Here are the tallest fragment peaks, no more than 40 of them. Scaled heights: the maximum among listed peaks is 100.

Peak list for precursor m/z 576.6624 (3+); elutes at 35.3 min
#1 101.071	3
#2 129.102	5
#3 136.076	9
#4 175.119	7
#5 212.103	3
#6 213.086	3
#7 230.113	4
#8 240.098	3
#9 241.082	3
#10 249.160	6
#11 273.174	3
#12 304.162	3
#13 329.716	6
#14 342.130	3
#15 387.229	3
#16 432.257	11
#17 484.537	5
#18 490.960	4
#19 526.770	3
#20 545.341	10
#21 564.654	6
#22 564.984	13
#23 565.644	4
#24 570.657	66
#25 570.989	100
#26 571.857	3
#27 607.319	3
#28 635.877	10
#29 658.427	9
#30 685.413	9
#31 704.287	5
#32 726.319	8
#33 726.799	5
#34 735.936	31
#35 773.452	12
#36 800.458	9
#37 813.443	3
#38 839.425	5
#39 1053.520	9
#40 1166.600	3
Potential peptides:
#1 QETVERLVDLLKER | almost certain, 99%
Modified residues: none
Elemental formula: C74H130N22O25
Calculated mass: 1726.9577 Da
Error: +4.4 ppm
Share of listed intensity explained: 80%
Cleavages seen: 10 of 13
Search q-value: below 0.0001
Source protein: Glutamate--tRNA ligase (gltX, F0RHB1)
Location: 375-388
Measured neutral mass: 1726.965 Da
Annotation: {"101.071": "a1+", "175.119": "y1+", "230.113": "a2+", "240.098": "b2-H2O+", "241.082": "b2-NH3+", "273.174": "y4++", "304.162": "y2+", "329.716": "y5++", "342.130": "b3-NH3+", "387.229": "y6++", "432.257": "y3+", "490.960": "y12+++", "526.770": "b9-H2O++", "545.341": "y4+", "570.657": "parent-H2O+++", "570.989": "parent-NH3+++", "635.877": "y10++", "658.427": "y5+", "685.413": "y11++", "735.936": "y12++", "773.452": "y6+", "800.458": "y13++", "839.425": "b7-NH3+", "1053.520": "b9-NH3+", "1166.600": "b10-NH3+"}

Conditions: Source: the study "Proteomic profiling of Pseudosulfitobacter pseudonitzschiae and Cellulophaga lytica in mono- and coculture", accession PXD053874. The study's record names Cellulophaga lytica and Pseudosulfitobacter pseudonitzschiae. Sample details: material: cells from agar colonies; medium: RMAR agar (1.2% agar). For digestion, trypsin was used. Acquisition: HCD on Orbitrap Exploris 480.